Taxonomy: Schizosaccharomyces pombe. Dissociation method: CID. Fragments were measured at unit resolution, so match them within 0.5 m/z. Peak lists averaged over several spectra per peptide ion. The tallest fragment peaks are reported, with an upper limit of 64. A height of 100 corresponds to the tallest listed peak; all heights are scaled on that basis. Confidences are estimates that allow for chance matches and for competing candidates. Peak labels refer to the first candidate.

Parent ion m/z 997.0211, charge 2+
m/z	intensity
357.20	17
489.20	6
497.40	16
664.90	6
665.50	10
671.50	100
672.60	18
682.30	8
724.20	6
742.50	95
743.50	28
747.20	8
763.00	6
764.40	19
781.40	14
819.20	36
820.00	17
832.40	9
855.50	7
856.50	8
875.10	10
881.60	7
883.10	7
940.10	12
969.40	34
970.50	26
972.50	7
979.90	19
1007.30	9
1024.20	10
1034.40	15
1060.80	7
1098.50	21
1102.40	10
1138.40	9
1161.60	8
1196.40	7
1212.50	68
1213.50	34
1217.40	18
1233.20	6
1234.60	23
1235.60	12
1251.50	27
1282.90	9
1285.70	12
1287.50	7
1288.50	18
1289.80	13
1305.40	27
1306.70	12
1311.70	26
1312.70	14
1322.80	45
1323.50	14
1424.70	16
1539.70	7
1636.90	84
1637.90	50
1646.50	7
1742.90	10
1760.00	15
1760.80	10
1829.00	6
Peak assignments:
m/z 357.20: b_3
m/z 671.50: y_6
m/z 672.60: y_6 iso1
m/z 682.30: b_6
m/z 742.50: y_7
m/z 743.50: y_7 iso1
m/z 764.40: b_7-NH3
m/z 781.40: b_7
m/z 819.20: y_15^2
m/z 855.50: y_8
m/z 883.10: y_16^2
m/z 940.10: y_17^2
m/z 969.40: y_9
m/z 970.50: y_9 iso1
m/z 1007.30: b_9-NH3
m/z 1024.20: b_9
m/z 1098.50: y_10
m/z 1138.40: b_10
m/z 1212.50: y_11
m/z 1213.50: y_11 iso1
m/z 1234.60: b_11-NH3
m/z 1235.60: b_11-NH3 iso1
m/z 1251.50: b_11
m/z 1311.70: y_12
m/z 1312.70: y_12 iso1
m/z 1322.80: b_12
m/z 1424.70: y_13
m/z 1539.70: y_14
m/z 1636.90: y_15
m/z 1637.90: y_15 iso1
m/z 1742.90: b_16-NH3
m/z 1760.00: b_16
m/z 1760.80: b_16 iso1
m/z 1829.00: b_17-H2O
Top hit: NNQPDLVNENIAPNLISK
Reliability: very strong, 99%
Mods: none | Monoisotopic mass: 1992.0276 Da | Bonds covered: 13 of 17 | Residues whose order the peaks leave open: P13-I16, S17-K18